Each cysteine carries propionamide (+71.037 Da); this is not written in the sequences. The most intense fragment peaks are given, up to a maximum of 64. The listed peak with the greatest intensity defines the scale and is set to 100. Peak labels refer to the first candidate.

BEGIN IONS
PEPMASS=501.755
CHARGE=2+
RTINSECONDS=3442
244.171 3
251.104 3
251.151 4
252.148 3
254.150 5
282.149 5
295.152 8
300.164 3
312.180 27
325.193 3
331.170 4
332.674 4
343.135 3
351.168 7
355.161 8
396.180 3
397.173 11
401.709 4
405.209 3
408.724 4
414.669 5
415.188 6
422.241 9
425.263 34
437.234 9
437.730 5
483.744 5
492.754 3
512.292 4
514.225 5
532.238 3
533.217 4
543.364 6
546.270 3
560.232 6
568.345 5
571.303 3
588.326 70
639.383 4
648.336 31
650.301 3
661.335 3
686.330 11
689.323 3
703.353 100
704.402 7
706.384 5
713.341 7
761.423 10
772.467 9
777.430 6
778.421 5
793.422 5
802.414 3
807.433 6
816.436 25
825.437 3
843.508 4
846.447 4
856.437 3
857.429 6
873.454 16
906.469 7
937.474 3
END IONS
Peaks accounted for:
- internal LH, 251.151
- b3-H2O+, 282.149
- y2-NH3+, 295.152
- y2+, 312.180
- b4-H2O+, 397.173
- y6++, 408.724
- b4+, 415.188
- y3+, 425.263
- y7++, 437.234
- p-H2O++, 492.754
- b5-H2O+, 560.232
- y4-NH3+, 571.303
- y4+, 588.326
- y5-NH3+, 686.330
- y5+, 703.353
- y6+, 816.436
- y7-NH3+, 856.437
- y7+, 873.454
Likeliest peptide: EGLDYLHR
Confidence: 0.99
Modified residues: none; Formula: C44H67N13O14; Share of listed intensity explained: 59%; Backbone bonds with an ion: 6 of 7; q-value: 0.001; Protein: STE20/SPS1-related proline-alanine-rich protein kinase (STK39, Q9UEW8); Residues: 178-185; Organism: Homo sapiens; Measured neutral mass: 1001.495 Da

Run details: The sample analysed here came from Homo sapiens. Sample conditions: material: cerebral cortex; clinical group: chronic traumatic encephalopathy; extract: sarkosyl-insoluble fraction. Enzymatic digestion was performed using trypsin. Measured on timsTOF Pro.